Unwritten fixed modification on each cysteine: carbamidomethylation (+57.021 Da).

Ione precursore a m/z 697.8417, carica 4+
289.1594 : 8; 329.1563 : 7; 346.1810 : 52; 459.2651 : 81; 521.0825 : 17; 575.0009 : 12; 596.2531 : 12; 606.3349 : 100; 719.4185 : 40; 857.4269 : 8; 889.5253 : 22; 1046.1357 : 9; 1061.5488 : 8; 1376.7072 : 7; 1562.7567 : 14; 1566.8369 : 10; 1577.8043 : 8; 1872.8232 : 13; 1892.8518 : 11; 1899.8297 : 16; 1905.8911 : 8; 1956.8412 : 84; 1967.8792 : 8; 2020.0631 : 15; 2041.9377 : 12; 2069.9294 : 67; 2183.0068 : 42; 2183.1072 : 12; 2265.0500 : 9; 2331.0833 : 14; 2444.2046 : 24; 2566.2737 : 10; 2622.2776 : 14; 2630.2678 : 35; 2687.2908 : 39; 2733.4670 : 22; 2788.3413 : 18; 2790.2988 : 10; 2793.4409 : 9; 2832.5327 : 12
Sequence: TGGEM[Oxidation]NYGFHLAHHM[Oxidation]ALGLLFLGGGR (almost certain, 99%)
Mods: oxidation on M5 and oxidation on M15; Molecular formula: C124H186N36O34S2; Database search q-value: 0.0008; Protein: Anaphase-promoting complex subunit 1 (Anapc1, P53995); Order not fixed by the main ion series: G3-E4, M5-N6, G8-A16, G24-R26
Identified fragments: 606.33 -> y6+ | 1956.84 -> b18+ | 459.27 -> y5+ | 2069.93 -> b19+ | 346.18 -> y4+ | 2183.01 -> b20+ | 719.42 -> y7+ | 2687.29 -> y25+ | 2630.27 -> y24+ | 2444.20 -> y22+ | 889.53 -> y9+ | 2788.34 -> precursor+ | 1899.83 -> b17+ | 2020.06 -> y19+ | 596.25 -> b16+++ | 2041.94 -> a19+ | 2183.11 -> y20+ | 1892.85 -> b18-CH4SO+ | 2566.27 -> y24-CH4SO+ | 289.16 -> y3+ | 329.16 -> y4-NH3+

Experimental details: Organism of origin: Mus musculus. Sample conditions: treatment: proximity-dependent biotinylation of Lima1 interactors; extract: anti-biotin antibody enrichment of biotinylated peptides. Proteins were proteolysed with trypsin. The instrument was timsTOF Pro. These are deconvoluted peaks, so an ion of higher charge, the precursor included, can appear at its 1+ m/z.